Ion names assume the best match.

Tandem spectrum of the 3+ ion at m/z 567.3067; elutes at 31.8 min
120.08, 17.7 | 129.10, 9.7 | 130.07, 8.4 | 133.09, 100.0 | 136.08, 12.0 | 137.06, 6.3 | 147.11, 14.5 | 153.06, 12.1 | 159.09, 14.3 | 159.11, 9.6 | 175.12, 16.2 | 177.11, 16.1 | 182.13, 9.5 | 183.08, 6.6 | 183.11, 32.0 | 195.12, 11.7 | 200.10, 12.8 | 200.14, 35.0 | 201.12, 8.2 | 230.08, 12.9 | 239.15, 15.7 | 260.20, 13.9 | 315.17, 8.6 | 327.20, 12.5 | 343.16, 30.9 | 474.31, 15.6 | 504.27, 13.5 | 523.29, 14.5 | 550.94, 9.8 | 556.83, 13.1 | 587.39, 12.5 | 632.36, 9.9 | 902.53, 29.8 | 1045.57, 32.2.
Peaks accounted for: y1+ 147.11, y2+ 260.20, y3++ 195.12, y4+ 504.27, y5+ 632.36, y8+ 1045.57, y8++ 523.29, b2+ 200.10, y1-H2O+ 129.10, b2-NH3+ 183.08, NDL internal 343.16, imm. W 159.09
Peptide call: AQNDLIWNIKDELK
Probability: 99%
Modifications: none
Molecular formula: C76H122N20O24
Error: +2.5 ppm
Share of listed intensity explained: 31%
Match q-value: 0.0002
Protein's organism: Homo sapiens
Measured neutral mass: 1698.898 Da
Order taken from the database: A1-Q2, N3-I6, W7-I9

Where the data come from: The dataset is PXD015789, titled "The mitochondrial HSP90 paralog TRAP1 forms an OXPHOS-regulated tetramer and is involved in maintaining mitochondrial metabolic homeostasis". Source organism: Homo sapiens. Sample conditions: strain: HEK293T; material: mitochondrial lysate pull-down; treatment: bait: TRAP1 E115A/R402A (low ATPase). Proteins were digested with trypsin. Recorded with HCD fragmentation (instrument: Q Exactive).